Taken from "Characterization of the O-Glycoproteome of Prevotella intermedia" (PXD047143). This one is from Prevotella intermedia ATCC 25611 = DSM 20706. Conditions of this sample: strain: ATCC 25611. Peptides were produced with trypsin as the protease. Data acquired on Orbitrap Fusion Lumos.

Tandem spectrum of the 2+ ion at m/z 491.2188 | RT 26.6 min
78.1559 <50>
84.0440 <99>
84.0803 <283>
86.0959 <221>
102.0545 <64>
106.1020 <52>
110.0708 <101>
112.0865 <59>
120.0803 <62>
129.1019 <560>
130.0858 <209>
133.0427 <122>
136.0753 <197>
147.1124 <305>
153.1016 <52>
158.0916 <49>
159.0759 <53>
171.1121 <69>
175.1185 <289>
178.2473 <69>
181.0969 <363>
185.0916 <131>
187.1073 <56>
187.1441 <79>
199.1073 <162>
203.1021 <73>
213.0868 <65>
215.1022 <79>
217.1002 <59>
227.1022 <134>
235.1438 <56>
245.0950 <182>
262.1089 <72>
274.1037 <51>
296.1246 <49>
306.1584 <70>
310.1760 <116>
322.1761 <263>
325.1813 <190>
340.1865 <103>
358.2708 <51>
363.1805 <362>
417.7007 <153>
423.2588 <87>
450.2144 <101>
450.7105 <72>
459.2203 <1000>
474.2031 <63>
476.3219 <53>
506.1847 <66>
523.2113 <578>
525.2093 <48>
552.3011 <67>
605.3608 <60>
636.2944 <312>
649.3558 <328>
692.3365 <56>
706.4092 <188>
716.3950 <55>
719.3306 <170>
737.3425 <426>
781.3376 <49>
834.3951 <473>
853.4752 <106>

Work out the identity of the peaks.
y1 +R 175.1185
y2 +M 306.1584
y3 +G 363.1805
y4 +C(cam) 523.2113
y4^2 262.1089
y5 +L 636.2944
y6 +T 737.3425
y7 +P 834.3951
y7^2 417.7007
b2 +M(ox)P 245.0950
y1-NH3 158.0916
y4-NH3 506.1847
y6-H2O 719.3306
b2-CH4SO 181.0969
a2 217.1002
precursor-CH4SO^2 459.2203
int. PT-CO 171.1121
int. PT 199.1073
Imm-L/I 86.0959
Imm-R-NH3 112.0865
Imm-C(cam) 133.0427

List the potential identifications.
M(ox)PTLC(cam)GMR - near certain, 99%

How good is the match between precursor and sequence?
theoretical_mz=491.2194; error=-1.2 ppm.

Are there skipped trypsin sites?
Zero.

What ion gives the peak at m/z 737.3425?
The peak at m/z 737.3425 belongs to y6, i.e. the last 6 residues (TLCGMR), charge 1+.